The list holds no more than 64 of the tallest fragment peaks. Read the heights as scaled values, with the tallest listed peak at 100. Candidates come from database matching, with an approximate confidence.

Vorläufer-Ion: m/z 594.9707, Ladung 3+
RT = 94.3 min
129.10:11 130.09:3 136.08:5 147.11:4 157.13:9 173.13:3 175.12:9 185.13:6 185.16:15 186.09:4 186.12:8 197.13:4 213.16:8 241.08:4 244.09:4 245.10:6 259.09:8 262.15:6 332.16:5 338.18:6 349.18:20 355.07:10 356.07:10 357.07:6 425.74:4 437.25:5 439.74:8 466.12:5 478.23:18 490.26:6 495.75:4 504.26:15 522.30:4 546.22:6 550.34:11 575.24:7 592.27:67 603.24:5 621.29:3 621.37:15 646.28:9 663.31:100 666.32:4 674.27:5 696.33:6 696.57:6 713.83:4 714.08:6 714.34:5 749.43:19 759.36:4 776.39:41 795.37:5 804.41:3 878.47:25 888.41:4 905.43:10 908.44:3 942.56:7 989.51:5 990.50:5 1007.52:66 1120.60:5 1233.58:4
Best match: VLSHLAQEEIANESSR (confident, 99%)
Modified residues: none
Elemental formula: C74H123N23O28
Error: -0.3 ppm
Explained intensity: 78%
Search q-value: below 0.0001
Source protein: Vacuolar protein sorting-associated protein 8 homolog (Vps8, Q9VRX2)
Measured neutral mass: 1781.890 Da
Fragment ions: 175.12 (y1), 262.15 (y2), 349.18 (y3), 478.23 (y4), 592.27 (y5), 663.31 (y6), 332.16 (y6^2), 776.39 (y7), 905.43 (y8), 1233.58 (y11), 213.16 (b2), 437.25 (b4), 550.34 (b5), 621.37 (b6), 749.43 (b7), 878.47 (b8), 439.74 (b8^2), 1007.52 (b9), 504.26 (b9^2), 1120.60 (b10), 575.24 (y5-17), 646.28 (y6-17), 759.36 (y7-17), 888.41 (y8-17), 989.51 (b9-18), 990.50 (b9-17), 495.75 (b9-17^2), 185.16 (a2), 157.13 (int. LA-28), 185.13 (int. LA), 186.09 (int. AN), 241.08 (int. EE-18), 244.09 (int. NE), 259.09 (int. EE), 338.18 (int. LSH)

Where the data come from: Sample: Drosophila melanogaster. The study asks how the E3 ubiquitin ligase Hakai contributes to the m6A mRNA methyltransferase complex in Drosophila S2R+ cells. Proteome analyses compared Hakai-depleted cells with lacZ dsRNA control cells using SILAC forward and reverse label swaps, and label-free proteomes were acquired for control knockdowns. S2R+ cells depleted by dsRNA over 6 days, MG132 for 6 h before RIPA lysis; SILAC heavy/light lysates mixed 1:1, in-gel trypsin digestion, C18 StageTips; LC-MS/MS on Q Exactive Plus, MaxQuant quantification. The enzyme used for digestion was trypsin. Spectra from Q Exactive Plus, fragmentation method HCD.